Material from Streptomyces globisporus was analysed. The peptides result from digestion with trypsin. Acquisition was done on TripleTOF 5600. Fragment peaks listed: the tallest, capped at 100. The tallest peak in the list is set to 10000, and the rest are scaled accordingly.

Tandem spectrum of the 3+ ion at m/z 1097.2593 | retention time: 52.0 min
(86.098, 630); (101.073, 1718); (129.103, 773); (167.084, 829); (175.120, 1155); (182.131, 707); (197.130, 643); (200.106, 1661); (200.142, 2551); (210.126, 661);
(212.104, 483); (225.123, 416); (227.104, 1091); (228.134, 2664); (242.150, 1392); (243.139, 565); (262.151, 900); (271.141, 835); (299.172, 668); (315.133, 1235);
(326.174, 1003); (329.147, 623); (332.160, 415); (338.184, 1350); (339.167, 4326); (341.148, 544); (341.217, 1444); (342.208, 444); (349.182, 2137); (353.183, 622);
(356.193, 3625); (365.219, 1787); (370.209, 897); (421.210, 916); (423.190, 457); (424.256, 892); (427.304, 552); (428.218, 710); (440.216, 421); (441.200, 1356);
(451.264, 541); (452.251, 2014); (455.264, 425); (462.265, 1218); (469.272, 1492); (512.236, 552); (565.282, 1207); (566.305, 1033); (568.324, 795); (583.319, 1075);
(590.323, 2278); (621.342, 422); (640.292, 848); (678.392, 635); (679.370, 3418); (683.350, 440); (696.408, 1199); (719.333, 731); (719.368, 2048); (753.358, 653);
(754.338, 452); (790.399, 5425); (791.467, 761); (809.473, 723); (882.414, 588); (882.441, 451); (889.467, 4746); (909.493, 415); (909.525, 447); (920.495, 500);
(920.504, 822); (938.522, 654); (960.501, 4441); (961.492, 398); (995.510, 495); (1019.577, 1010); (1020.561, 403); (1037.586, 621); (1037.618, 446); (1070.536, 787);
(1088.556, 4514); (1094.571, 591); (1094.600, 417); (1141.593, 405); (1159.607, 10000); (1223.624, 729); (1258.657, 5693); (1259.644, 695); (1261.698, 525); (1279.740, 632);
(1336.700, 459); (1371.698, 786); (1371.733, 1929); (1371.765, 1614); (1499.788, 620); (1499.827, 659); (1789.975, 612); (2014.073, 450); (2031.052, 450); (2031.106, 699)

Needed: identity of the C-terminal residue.
R (arginine).

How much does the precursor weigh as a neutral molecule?
Applying (m/z − 1.00728) × 3 yields 3288.756 Da.

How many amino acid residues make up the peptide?
The peptide is 30 residues long.

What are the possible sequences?
QVQLNILEVKNPEVDAQLVAQAVAEQLSSR (prob. 0.99)

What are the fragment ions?
86.098 L/I immonium; 175.120 y_1; 200.142 a_2; 210.126 b_2-H2O; 212.104 int NP; 227.104 int PE; 228.134 b_2; 242.150 int QL; 262.151 y_2; 271.141 int AQA; 299.172 int VAQ; 329.147 int AEQ; 332.160 y_3-NH3; 338.184 b_3-H2O; 339.167 b_3-NH3; 341.217 int VQL; 349.182 y_3; 356.193 b_3; 370.209 int VAQA; 440.216 int NPEV; 441.200 int PEVD; 451.264 b_4-H2O; 452.251 b_4-NH3; 462.265 y_4; 469.272 b_4; 512.236 int PEVDA; 583.319 b_5; 590.323 y_5; 640.292 int PEVDAQ; 678.392 b_6-H2O; 679.370 b_6-NH3; 696.408 b_6; 719.368 y_6; 790.399 y_7; 791.467 b_7-H2O; 809.473 b_7; 889.467 y_8; 920.504 b_8-H2O; 938.522 b_8; 960.501 y_9; 1019.577 b_9-H2O; 1020.561 b_9-NH3; 1037.586 b_9; 1088.556 y_10; 1141.593 y_11-H2O; 1159.607 y_11; 1258.657 y_12; 1279.740 b_11; 1371.765 y_13; 1499.827 y_14; 2014.073 b_18-H2O

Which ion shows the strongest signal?
For m/z 1159.607, the assignment is y_11: the last 11 residues (AQAVAEQLSSR), charge 1+.

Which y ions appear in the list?
y1, y2, y3, y4, y5, y6, y7, y8, y9, y10, y11, y12, y13 and y14.

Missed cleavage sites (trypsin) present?
Yes: after K10 (1 in all).